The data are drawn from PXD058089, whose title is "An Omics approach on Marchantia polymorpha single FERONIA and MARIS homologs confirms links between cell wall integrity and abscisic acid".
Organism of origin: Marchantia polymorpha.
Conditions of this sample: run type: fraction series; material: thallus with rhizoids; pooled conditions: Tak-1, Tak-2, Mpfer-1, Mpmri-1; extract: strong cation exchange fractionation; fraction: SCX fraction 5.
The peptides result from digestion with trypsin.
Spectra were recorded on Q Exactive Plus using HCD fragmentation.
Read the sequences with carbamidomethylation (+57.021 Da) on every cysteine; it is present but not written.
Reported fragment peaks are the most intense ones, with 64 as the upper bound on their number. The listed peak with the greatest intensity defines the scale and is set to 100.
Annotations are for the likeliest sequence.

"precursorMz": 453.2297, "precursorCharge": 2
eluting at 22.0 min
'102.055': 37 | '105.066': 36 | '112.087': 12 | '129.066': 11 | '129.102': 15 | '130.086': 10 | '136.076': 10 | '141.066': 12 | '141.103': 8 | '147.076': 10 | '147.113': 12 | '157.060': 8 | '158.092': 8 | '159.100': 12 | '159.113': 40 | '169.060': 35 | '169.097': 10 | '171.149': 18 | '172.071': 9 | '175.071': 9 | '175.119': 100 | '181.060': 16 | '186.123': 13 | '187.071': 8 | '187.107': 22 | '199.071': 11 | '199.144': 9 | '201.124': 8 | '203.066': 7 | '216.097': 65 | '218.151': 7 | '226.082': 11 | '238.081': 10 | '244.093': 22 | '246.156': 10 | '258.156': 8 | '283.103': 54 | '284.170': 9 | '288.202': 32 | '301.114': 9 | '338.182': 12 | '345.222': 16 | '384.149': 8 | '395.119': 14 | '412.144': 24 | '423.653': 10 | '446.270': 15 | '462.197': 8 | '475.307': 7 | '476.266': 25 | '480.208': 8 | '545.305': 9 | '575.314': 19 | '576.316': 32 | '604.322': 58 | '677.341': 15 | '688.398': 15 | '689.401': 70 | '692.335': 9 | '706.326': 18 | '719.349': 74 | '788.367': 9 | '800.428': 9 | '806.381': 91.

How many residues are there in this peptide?
Number of residues: 9.

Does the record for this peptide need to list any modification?
No reportable modification.

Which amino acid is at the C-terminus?
That is arginine (R).

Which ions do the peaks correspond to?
{"175.119": "y1", "246.156": "y2", "345.222": "y3", "476.266": "y4", "604.322": "y6", "719.349": "y7", "806.381": "y8", "187.107": "b2", "158.092": "y1-NH3", "788.367": "y8-H2O", "169.097": "b2-H2O", "159.113": "a2", "244.093": "internal DGA", "112.087": "immonium R-NH3"}

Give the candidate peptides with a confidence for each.
VSDGAMVAR [99%]

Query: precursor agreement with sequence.
Theoretical m/z 453.2291; mass error +1.3 ppm.